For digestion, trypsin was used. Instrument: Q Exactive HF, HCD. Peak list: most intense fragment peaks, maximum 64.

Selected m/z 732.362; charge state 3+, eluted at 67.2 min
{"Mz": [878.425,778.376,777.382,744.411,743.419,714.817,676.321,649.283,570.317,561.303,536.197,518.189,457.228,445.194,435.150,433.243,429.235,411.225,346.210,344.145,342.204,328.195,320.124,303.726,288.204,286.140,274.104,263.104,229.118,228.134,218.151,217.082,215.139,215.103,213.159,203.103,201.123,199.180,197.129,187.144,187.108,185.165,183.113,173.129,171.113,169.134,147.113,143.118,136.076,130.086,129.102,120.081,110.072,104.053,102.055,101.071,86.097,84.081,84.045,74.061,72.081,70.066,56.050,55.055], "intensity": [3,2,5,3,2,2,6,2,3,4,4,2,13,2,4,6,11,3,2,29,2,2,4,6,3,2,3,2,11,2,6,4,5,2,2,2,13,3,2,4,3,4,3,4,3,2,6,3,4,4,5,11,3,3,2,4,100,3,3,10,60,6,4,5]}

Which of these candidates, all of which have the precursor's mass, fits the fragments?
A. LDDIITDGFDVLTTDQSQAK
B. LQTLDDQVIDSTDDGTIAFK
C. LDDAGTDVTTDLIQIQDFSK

Candidate A, LDDIITDGFDVLTTDQSQAK. How many b and y ions does each candidate match? 13 for A, 3 for B and 4 for C.

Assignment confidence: very strong, 99%
Peak annotations: 86.097 -> Imm-L/I, 72.081 -> Imm-V, 344.145 -> b3, 201.123 -> a2, 457.228 -> b4, 120.081 -> Imm-F, 429.235 -> a4, 229.118 -> b2, 74.061 -> y1^2+, 147.113 -> y1, 218.151 -> y2, 433.243 -> y4, 676.321 -> y6, 129.102 -> y1-H2O, 215.139 -> internal-IT, 777.382 -> y7, 320.124 -> internal-DGF, 187.144 -> internal-IT-CO, 101.071 -> Imm-Q, 130.086 -> y1-NH3, 217.082 -> internal-TD, 561.303 -> y5, 435.150 -> internal-DGFD, 185.165 -> internal-VL-CO, 84.045 -> Imm-Q-NH3, 878.425 -> y8, 187.108 -> internal-DV-CO, 570.317 -> b5, 84.081 -> Imm-K-NH3, 274.104 -> internal-TDG, 197.129 -> internal-IT-H2O, 342.204 -> internal-DII, 215.103 -> internal-DV, 346.210 -> y3, 203.103 -> internal-TT, 213.159 -> internal-VL, 263.104 -> internal-FD